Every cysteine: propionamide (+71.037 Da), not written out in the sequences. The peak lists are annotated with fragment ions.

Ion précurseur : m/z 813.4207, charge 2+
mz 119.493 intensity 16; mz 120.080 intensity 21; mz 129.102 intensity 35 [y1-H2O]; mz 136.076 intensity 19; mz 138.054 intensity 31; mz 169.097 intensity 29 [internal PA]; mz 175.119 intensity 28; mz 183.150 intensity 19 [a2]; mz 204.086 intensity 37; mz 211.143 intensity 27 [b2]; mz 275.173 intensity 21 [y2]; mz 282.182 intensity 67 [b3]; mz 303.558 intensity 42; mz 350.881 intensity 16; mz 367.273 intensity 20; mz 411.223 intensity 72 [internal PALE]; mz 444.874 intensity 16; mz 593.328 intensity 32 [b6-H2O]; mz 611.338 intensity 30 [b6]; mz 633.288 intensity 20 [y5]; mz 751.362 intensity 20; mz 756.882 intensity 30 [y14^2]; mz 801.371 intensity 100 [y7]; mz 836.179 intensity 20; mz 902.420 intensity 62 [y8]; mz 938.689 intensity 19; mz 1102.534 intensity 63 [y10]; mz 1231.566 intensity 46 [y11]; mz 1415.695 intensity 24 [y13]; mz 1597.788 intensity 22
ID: IPALESITPANEDQK
Certainty: secure
Elemental formula: C70H116N18O26 | Precursor mass error: -2.4 ppm | Intensity explained: 67% | Bonds covered: 10 of 14 | Measured neutral mass: 1624.827 Da | Specificity: one end was not made by the enzyme | Order not shown by the fragments: P9-A10, N11-D13, Q14-K15

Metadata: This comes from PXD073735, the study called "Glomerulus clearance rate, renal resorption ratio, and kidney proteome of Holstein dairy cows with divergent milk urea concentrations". The sample comes from Bos taurus. Sample conditions: strain: German Holstein; material: kidney cortex and medulla; medium: total mixed ration, 15% crude protein. Protease used: trypsin. The experiment used Q Exactive HF as its mass spectrometer.